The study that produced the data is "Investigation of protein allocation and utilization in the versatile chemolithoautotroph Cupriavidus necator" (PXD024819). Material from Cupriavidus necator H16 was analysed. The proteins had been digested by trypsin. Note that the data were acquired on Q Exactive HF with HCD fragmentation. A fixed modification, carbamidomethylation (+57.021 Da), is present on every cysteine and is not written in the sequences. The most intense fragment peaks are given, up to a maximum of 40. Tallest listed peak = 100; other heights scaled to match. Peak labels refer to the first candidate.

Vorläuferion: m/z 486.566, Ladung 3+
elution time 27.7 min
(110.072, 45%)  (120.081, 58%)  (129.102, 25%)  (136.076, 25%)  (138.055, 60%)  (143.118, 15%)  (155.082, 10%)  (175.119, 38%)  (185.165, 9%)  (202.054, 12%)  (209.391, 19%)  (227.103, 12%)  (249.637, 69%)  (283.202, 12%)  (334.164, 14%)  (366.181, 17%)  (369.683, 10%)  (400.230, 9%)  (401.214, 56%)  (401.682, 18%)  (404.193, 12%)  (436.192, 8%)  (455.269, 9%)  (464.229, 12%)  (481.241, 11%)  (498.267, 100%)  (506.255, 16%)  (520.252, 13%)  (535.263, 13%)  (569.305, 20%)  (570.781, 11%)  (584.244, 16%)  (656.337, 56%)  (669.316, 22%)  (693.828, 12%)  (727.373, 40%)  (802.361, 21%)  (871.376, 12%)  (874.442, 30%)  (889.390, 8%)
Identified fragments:
175.119: y1+
401.214: y3+
498.267: y4+
249.637: y4++
569.305: y5+
656.337: y6+
727.373: y7+
874.442: y8+
506.255: y9++
693.828: y12++
802.361: b7+
401.682: b7++
889.390: b8+
481.241: y4-NH3+
155.082: b2-CH4SO+
520.252: b5-CH4SO+
871.376: b8-H2O+
436.192: b8-H2O++
227.103: int(PE)
110.072: imm. H
120.081: imm. F
Likeliest peptide: AM[Oxidation]DLHFASAPPER
Estimated probability: 0.99
Alternatives: none found
Modifications: oxidation on M2 | Chemical formula: C63H96N18O20S | Theoretical neutral mass: 1456.6769 Da | Cleavages seen: 9 of 12 | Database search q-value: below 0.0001 | Protein: Glucose-6-phosphate isomerase (pgi, A0A367PP89) | Position in protein: 301-313 | Organism: Cupriavidus necator | Stretches of unproven order: M2-L4, P11-E12